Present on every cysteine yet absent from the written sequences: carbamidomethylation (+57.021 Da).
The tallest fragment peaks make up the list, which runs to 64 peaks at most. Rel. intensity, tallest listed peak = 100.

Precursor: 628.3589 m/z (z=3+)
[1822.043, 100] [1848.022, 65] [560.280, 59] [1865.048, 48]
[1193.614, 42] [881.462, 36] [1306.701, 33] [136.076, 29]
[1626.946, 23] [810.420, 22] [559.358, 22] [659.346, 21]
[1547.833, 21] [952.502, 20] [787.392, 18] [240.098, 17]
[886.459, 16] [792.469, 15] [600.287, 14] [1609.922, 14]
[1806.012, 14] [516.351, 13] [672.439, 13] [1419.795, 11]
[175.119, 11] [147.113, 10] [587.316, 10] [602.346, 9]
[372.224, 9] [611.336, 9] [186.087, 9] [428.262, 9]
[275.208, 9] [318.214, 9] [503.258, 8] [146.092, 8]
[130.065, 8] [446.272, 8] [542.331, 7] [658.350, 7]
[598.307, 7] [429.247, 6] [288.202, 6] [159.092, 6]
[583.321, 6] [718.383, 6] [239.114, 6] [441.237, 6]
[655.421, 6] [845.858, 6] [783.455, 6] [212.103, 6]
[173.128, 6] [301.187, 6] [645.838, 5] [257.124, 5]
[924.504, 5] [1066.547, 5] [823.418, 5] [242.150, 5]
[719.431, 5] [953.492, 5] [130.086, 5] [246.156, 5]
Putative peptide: QQFGRPLAANQLIQK(+43.01)K, tentative
Marked peaks:
  130.086 y1-NH3
  147.113 y1
  239.114 b2-H2O
  240.098 b2-NH3
  257.124 b2
  301.187 y2-NH3
  318.214 y2
  428.262 y3-H2O
  429.247 y3-NH3
  441.237 b8-NH3 2+
  446.272 y3
  542.331 y4-NH3
  559.358 y4
  600.287 b5-NH3
  655.421 y5-NH3
  672.439 y5
  810.420 b7-NH3
  881.462 b8-NH3
  952.502 b9-NH3
  1066.547 b10-NH3
  1193.614 b11-H2O
  1306.701 b12-H2O
  1419.795 b13-H2O
  1547.833 b14-H2O
  1609.922 y14-NH3
  1626.946 y14

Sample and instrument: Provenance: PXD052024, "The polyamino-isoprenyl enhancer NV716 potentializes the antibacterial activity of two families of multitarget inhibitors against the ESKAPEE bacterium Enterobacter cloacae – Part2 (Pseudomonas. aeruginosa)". The sample analysed here came from Pseudomonas aeruginosa BWHPSA046. Recorded for this sample: strain: PAO1; material: total cell lysate; extract: streptavidin enrichment of desthiobiotin-clicked proteins. The proteins had been digested by trypsin. Measured on Q Exactive Plus. Charge deconvolution was applied to those fragments whose charge was readable.